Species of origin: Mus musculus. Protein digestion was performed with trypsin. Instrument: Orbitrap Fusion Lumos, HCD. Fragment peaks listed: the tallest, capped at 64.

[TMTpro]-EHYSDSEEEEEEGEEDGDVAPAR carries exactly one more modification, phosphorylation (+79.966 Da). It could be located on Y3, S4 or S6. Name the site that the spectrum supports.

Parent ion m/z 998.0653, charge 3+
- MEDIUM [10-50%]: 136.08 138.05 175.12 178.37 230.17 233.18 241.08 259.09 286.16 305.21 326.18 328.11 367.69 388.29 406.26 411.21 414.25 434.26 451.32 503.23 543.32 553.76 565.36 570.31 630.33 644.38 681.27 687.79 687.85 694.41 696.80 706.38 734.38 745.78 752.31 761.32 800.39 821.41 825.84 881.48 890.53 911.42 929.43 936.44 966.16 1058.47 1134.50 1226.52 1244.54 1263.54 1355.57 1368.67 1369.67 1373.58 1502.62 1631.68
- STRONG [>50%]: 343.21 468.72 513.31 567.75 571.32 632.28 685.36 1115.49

The peptide is [TMTpro]-EHYSDS[Phospho]EEEEEEGEEDGDVAPAR; the site is S6. When tested against b5^2 at 468.72, b4 at 821.41 and b5 at 936.44, the placement at S6 holds and the placement at S4 does not. It is S6, and not Y3, that fits b5^2 at 468.72, b3 at 734.38 and b5 at 936.44.

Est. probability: 99%
Assignments: Imm-Y (136.08); y1 (175.12); int(EE-H2O) (241.08); int(EE) (259.09); b2^2 (286.16); intact tag (305.21); y3-NH3 (326.18); y3 (343.21); b3^2 (367.69); a1 (406.26); b4^2 (411.21); y4 (414.25); b1 (434.26); b5^2 (468.72); b6-H3PO4^2 (503.23); y5 (513.31); a2 (543.32); b7-H3PO4^2 (567.75); b2 (571.32); b8-H3PO4^2 (632.28); b8^2 (681.27); y7 (685.36); b9-H3PO4^2 (696.80); a3 (706.38); b3 (734.38); b9^2 (745.78); b10-H3PO4^2 (761.32); y8 (800.39); b4 (821.41); b11-H3PO4^2 (825.84); y9-H2O (911.42); y9 (929.43); b5 (936.44); y10 (1058.47); y11 (1115.49); b7-H3PO4 (1134.50); y12-H2O (1226.52); y12 (1244.54); b8-H3PO4 (1263.54); y13-H2O (1355.57); y13 (1373.58); y14 (1502.62); y15 (1631.68)